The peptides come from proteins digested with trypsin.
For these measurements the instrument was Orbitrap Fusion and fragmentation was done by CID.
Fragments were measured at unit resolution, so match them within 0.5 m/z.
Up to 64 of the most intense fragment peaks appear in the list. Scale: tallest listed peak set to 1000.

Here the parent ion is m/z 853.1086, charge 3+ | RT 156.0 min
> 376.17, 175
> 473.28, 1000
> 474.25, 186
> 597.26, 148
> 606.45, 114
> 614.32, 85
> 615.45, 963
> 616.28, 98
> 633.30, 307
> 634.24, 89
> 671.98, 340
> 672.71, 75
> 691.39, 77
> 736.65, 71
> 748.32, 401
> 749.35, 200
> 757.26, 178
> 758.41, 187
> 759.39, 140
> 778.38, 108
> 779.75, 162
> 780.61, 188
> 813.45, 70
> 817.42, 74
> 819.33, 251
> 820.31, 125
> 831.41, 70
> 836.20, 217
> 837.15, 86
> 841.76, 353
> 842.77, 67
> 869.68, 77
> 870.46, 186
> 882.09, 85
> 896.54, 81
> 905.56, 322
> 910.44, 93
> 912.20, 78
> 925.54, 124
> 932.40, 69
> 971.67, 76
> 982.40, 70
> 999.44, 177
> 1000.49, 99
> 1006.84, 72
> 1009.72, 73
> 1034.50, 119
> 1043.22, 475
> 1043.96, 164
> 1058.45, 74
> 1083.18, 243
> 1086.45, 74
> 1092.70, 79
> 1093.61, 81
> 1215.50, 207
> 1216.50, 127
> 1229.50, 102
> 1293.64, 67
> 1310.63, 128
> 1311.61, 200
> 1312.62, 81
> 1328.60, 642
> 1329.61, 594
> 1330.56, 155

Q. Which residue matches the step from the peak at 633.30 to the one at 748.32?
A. Taking the difference yields 115.02, in agreement with aspartate (D), residue mass 115.03.

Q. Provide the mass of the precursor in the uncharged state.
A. Using (m/z − 1.00728) × 3, the mass is 2556.304 Da.

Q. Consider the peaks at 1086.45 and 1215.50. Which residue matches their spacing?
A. Between the peaks lies a gap of 129.05, matching glutamate (E), for which the residue mass is 129.04.

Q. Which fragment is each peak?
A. 473.28 (y2) | 615.45 (y9^2+) | 1328.60 (b12) | 1329.61 (b12 isotope) | 1043.22 (b19^2+) | 748.32 (y4) | 671.98 (y10^2+) | 905.56 (b17^2+) | 633.30 (y3) | 819.33 (y5) | 1215.50 (b11) | 749.35 (y4 isotope) | 1311.61 (b12-NH3) | 758.41 (b7) | 474.25 (y2 isotope) | 999.44 (b9) | 376.17 (y1) | 779.75 (y12^2+) | 1310.63 (b12-H2O) | 1216.50 (b11 isotope) | 820.31 (y5 isotope) | 1229.50 (y9) | 1000.49 (b9 isotope) | 634.24 (y3 isotope) | 1312.62 (b12-NH3 isotope) | 896.54 (b17-H2O^2+) | 1086.45 (b10) | 736.65 (y11^2+) | 813.45 (b15^2+) | 982.40 (b9-NH3) | 932.40 (y6)

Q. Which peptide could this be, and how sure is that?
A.
1) TLDLSNNQLSEIPAELADC(+57.02)PK(+229.16)	confident, 99%

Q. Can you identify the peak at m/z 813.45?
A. m/z 813.45 represents b15^2+, namely the first 15 residues (TLDLSNNQLSEIPAE), charge 2+.